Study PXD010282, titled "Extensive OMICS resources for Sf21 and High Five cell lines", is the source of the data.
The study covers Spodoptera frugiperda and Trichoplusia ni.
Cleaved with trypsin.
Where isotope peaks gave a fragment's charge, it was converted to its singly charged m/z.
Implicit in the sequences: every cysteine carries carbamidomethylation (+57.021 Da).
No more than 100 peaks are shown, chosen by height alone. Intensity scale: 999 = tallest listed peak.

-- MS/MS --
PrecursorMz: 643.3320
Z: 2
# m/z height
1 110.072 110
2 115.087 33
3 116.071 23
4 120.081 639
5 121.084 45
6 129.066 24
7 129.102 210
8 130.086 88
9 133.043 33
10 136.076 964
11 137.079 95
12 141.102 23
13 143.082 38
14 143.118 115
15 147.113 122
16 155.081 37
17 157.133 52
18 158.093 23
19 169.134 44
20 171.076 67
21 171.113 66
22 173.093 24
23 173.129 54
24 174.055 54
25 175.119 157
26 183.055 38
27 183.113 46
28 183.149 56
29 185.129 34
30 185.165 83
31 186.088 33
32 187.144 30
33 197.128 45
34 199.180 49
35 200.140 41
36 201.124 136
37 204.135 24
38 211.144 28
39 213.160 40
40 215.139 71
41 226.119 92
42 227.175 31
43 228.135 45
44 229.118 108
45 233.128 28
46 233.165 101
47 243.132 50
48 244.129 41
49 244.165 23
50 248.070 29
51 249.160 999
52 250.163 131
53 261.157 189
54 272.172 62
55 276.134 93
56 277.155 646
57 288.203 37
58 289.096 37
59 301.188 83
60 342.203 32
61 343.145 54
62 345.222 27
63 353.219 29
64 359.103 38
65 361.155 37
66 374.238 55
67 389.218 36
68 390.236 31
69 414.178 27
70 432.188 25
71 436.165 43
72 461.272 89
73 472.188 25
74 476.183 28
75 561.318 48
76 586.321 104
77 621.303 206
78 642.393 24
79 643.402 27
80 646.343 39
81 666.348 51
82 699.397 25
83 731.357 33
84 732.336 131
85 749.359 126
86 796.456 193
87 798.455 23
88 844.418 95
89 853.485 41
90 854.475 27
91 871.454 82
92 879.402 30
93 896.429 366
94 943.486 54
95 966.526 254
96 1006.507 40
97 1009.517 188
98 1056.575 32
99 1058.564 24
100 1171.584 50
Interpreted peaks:
147.113	y1 +K
261.157	y2 +N
374.238	y3 +L
461.272	y4 +S
621.303	y5 +C
749.359	y6 +Q
896.429	y7 +F
1009.517	y8 +I
277.155	b2 +LY
390.236	b3 +I
129.102	y1-18
130.086	y1-17
244.129	y2-17
731.357	y6-18
732.336	y6-17
879.402	y7-17
249.160	a2
173.129	int SL-28
183.113	int SL-18
200.140	int LN-28
201.124	int SL
228.135	int LN
248.070	int CS
276.134	int FQ
289.096	int QC
343.145	int CSL-18
361.155	int CSL
389.218	int IFQ
436.165	int FQC
120.081	immonium F
133.043	immonium C(cam)
136.076	immonium Y
121.084	immonium F M+1
137.079	immonium Y M+1
250.163	a2 M+1
Candidates, best first:
1) LYIFQCSLNK (prob. 99%)
Molecular formula: C59H92N14O16S
Intensity explained: 64%
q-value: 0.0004
Measured neutral mass: 1284.649 Da
Stretches of unproven order: L1-Y2